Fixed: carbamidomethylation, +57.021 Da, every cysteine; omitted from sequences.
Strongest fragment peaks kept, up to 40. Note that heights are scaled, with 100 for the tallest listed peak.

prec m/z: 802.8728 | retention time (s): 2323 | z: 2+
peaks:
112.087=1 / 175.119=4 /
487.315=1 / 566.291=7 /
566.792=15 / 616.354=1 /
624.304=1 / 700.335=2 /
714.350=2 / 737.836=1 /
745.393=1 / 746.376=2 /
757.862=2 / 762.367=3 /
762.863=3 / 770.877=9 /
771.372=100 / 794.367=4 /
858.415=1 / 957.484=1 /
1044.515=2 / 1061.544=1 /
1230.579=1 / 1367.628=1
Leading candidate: GGPM(+15.99)DASVEEEGVRR (0.85) or GGP(+15.99)MDASVEEEGVRR (0.05)
PTMs: oxidation on M4; Molecular formula: C63H105N21O26S; Monoisotopic mass: 1603.7260 Da; Explained intensity: 12%; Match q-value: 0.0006; Protein: Cystatin-C (CST3, P01034); Measured neutral mass: 1603.731 Da; Specificity: one end was not made by the enzyme; Order not shown by the fragments: G1-D5, A6-E9, G12-R14
Peak identities (best match):
112.087	imm R-NH3
175.119	y1
487.315	y4
566.291	y10 2+
616.354	y5
745.393	y6
794.367	precursor-NH3 2+

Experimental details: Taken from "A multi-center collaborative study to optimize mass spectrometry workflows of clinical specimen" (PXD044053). The origin of the sample is Homo sapiens. The peptides come from proteins digested with trypsin. Fragmented by HCD.